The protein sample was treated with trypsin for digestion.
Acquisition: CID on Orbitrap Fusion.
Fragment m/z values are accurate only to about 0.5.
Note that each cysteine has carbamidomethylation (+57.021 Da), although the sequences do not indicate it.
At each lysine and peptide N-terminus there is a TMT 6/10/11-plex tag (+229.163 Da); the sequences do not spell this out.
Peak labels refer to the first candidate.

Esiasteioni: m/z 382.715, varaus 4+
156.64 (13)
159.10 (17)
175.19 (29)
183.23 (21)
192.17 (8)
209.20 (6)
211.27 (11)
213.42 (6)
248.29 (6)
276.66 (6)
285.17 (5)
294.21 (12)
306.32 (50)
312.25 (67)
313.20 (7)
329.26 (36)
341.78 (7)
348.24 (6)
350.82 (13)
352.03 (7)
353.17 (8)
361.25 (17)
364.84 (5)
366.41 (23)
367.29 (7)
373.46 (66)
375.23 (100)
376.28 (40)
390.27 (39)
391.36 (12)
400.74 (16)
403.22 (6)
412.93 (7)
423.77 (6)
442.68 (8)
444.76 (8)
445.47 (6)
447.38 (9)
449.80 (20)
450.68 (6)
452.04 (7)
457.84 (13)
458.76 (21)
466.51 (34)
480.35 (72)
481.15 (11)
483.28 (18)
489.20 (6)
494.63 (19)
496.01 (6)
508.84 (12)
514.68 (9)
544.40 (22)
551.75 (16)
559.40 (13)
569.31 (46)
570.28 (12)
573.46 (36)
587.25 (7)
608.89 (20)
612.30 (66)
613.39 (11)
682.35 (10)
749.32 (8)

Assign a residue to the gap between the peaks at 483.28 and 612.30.
Observed difference: 129.02. Matching residue: glutamate (E). Residue mass: 129.04.

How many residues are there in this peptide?
Residues: 11.

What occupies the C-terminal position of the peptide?
R, that is, arginine.

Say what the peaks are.
175.19 y1+ +R, 312.25 y2+ +H, 156.64 y2++, 192.17 y3++ +A, 569.31 y4+ +W, 285.17 y4++, 682.35 y5+ +L, 341.78 y5++, 390.27 y6++ +P, 458.76 y7++ +H, 306.32 y7+++, 551.75 y9++ +GE, 400.74 y10+++ +P, 329.26 b1+ +V, 483.28 b3+ +PG, 612.30 b4+ +E, 749.32 b5+ +H, 375.23 b5++, 423.77 b6++ +P, 480.35 b7++ +L, 573.46 b8++ +W, 608.89 b9++ +A, 294.21 y2-H2O+, 159.10 imm W, 570.28 y4+ iso1, 613.39 b4+ iso1

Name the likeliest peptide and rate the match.
VPGEHPLWAHR
How sure: 99%

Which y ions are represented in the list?
y1, y2, y3, y4, y5, y6, y7, y9 and y10.